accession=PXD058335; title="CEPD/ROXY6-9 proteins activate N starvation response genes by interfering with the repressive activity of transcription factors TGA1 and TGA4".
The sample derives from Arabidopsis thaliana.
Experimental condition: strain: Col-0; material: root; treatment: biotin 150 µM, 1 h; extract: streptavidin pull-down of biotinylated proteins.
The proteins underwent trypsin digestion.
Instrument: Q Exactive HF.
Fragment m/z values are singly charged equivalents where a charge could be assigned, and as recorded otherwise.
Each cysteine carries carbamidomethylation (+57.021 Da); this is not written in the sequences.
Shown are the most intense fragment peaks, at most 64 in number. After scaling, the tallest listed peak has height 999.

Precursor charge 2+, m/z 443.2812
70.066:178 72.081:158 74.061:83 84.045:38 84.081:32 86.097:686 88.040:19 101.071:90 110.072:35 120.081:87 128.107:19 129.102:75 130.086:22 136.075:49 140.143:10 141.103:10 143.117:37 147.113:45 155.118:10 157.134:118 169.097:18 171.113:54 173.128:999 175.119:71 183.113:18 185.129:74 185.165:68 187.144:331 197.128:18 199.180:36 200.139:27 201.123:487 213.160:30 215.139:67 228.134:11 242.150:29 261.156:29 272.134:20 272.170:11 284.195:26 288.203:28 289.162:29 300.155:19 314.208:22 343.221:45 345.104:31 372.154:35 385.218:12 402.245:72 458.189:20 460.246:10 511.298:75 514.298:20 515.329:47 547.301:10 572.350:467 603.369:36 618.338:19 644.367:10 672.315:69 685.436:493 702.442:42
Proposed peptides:
1. TVIGLLNR (confidence 0.99)
Precursor mass error: +3.9 ppm
Matched intensity: 68%
Fragment matches:
70.066 178 unassigned
72.081 158 imm V
74.061 83 a(1)
84.045 38 unassigned
84.081 32 unassigned
86.097 686 imm L/I
88.040 19 unassigned
101.071 90 unassigned
110.072 35 unassigned
120.081 87 unassigned
128.107 19 unassigned
129.102 75 unassigned
130.086 22 unassigned
136.075 49 unassigned
140.143 10 unassigned
141.103 10 unassigned
143.117 37 internal IG-CO
147.113 45 unassigned
155.118 10 unassigned
157.134 118 unassigned
169.097 18 unassigned
171.113 54 internal IG
173.128 999 a(2)
175.119 71 y(1)
183.113 18 b(2)-H2O
185.129 74 unassigned
185.165 68 internal VI-CO
187.144 331 unassigned
197.128 18 unassigned
199.180 36 unassigned
200.139 27 internal LN-CO
201.123 487 b(2)
213.160 30 internal VI
215.139 67 unassigned
228.134 11 internal LN
242.150 29 unassigned
261.156 29 unassigned
272.134 20 y(2)-NH3
272.170 11 unassigned
284.195 26 internal IGL
288.203 28 unassigned
289.162 29 y(2)
300.155 19 unassigned
314.208 22 b(3)
343.221 45 y(6)²⁺
345.104 31 unassigned
372.154 35 unassigned
385.218 12 y(3)-NH3
402.245 72 y(3)
458.189 20 unassigned
460.246 10 unassigned
511.298 75 unassigned
514.298 20 unassigned
515.329 47 y(4)
547.301 10 unassigned
572.350 467 y(5)
603.369 36 unassigned
618.338 19 unassigned
644.367 10 unassigned
672.315 69 unassigned
685.436 493 y(6)
702.442 42 unassigned